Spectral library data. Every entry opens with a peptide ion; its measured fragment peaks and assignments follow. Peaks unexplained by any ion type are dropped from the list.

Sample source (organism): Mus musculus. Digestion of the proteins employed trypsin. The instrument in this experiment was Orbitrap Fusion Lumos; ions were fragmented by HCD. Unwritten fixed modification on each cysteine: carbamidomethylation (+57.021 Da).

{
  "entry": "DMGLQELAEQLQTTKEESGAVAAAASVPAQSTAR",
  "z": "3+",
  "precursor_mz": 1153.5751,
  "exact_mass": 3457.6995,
  "mz": [247.073, 304.095, 417.179, 434.236, 545.247, 656.274, 657.256, 674.277, 730.385, 787.362, 829.455, 858.404, 916.485, 987.522, 1058.556, 1071.506, 1116.057, 1121.535, 1129.600, 1200.637, 1228.596, 1299.720],
  "rel": [26, 74, 28, 31, 24, 35, 28, 63, 1000, 54, 221, 58, 408, 383, 244, 31, 29, 39, 173, 157, 34, 37],
  "ann": ["b2", "b3", "b4", "y4", "b5", "b6-H2O", "b6-NH3", "b6", "y7", "b7", "y8", "b8", "y9", "y10", "y11", "b20-H2O++", "y23++", "b21-NH3++", "y12", "y13", "b11", "y14"]
}
Confidence: confident, 99%

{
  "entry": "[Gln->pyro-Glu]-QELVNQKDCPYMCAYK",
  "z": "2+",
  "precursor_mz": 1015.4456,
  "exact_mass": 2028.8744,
  "mz": [147.112, 310.176, 354.170, 425.238, 453.238, 541.240, 789.332, 932.407, 938.451, 1006.925, 1092.426, 1207.466, 1335.568],
  "rel": [402, 612, 662, 399, 487, 800, 1000, 768, 359, 476, 348, 895, 361],
  "ann": ["y1", "y2", "b3", "a4", "b4", "y4", "y12++", "y7", "b8", "prec-NH3++", "y8", "y9", "y10"]
}
Confidence: confident, 99%

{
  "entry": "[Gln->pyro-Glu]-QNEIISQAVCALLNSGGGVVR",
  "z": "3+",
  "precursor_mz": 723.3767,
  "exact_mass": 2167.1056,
  "mz": [133.042, 226.082, 287.133, 327.129, 338.097, 345.158, 355.123, 386.203, 440.211, 451.175, 468.208, 487.299, 544.318, 581.290, 631.350, 728.363, 745.391, 858.477, 867.420, 971.560, 1042.593, 1202.631],
  "rel": [91, 92, 298, 179, 149, 100, 1000, 101, 343, 133, 838, 152, 312, 250, 473, 161, 945, 665, 285, 294, 282, 342],
  "ann": ["imm C(cam)", "b2", "internal SQA", "a3", "b3-NH3", "internal CAL", "b3", "internal SQAV", "a4", "b4-NH3", "b4", "y5", "y6", "b5", "y7", "y8-NH3", "y8", "y9", "b8", "y10", "y11", "y12"]
}
Confidence: confident, 99%

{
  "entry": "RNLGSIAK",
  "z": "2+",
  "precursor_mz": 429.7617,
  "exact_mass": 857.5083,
  "mz": [129.102, 130.085, 147.112, 200.139, 201.122, 218.149, 264.647, 441.255, 500.294, 510.279, 528.289, 613.377, 624.345, 641.372, 684.416, 712.411],
  "rel": [793, 531, 743, 195, 145, 442, 139, 126, 149, 232, 1000, 939, 91, 688, 643, 498],
  "ann": ["y1-H2O", "y1-NH3", "y1", "y2-H2O", "y2-NH3", "y2", "b5++", "b4", "a5", "b5-H2O", "b5", "a6", "b6-NH3", "b6", "a7", "b7"]
}
Confidence: fairly confident, 95%